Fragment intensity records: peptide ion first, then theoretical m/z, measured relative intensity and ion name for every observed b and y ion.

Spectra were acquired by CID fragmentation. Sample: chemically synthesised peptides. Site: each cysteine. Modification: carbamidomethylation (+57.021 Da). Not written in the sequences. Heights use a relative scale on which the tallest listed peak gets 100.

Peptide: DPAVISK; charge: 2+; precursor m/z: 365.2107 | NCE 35
147.113(5) [y1]
213.087(24) [b2]
234.145(15) [y2]
259.171(1) [y5^2]
284.124(40) [b3]
307.697(53) [y6^2]
347.229(100) [y3]
383.193(30) [b4]
446.297(42) [y4]
496.277(10) [b5]
517.334(80) [y5]
583.309(6) [b6]
614.387(2) [y6]

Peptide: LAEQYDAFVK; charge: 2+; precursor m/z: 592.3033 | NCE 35
246.181(11) [y2]
290.160(1) [y5^2]
314.171(14) [b3]
393.250(27) [y3]
442.230(15) [b4]
464.287(27) [y4]
579.314(41) [y5]
605.293(10) [b5]
720.320(9) [b6]
742.377(100) [y6]
791.357(7) [b7]
870.436(65) [y7]
938.425(9) [b8]
999.478(85) [y8]
1037.494(18) [b9]
1070.515(21) [y9]

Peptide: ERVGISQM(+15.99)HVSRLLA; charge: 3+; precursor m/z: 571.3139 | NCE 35
193.113(1) [b3^2]
203.139(2) [y2]
278.166(1) [b5^2]
280.182(1) [y5^2]
286.151(4) [b2]
316.223(1) [y3]
385.219(4) [b3]
398.245(26) [y7^2]
442.241(5) [b4]
459.229(7) [b8^2]
471.763(9) [y8^2]
472.324(17) [y4]
527.759(38) [b9^2]
535.792(49) [y9^2]
555.325(25) [b5]
559.356(100) [y5]
577.293(8) [b10^2]
579.308(5) [y10^2]
620.809(5) [b11^2]
635.850(4) [y11^2]
642.357(10) [b6]
658.425(63) [y6]
664.361(7) [y12^2]
698.859(10) [b12^2]
713.895(13) [y13^2]
755.401(48) [b13^2]
770.416(21) [b7]
795.484(38) [y7]
811.943(10) [b14^2]
917.451(15) [b8]
942.519(4) [y8]
1054.510(2) [b9]
1070.578(1) [y9]
1153.578(1) [b10]
1327.715(1) [y12]

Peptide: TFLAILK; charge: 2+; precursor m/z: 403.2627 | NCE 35
147.113(1) [y1]
249.123(33) [b2]
260.197(2) [y2]
279.205(1) [y5^2]
352.739(2) [y6^2]
362.207(4) [b3]
373.281(2) [y3]
433.245(1) [b4]
444.318(11) [y4]
546.329(1) [b5]
557.402(100) [y5]
659.413(1) [b6]
704.471(4) [y6]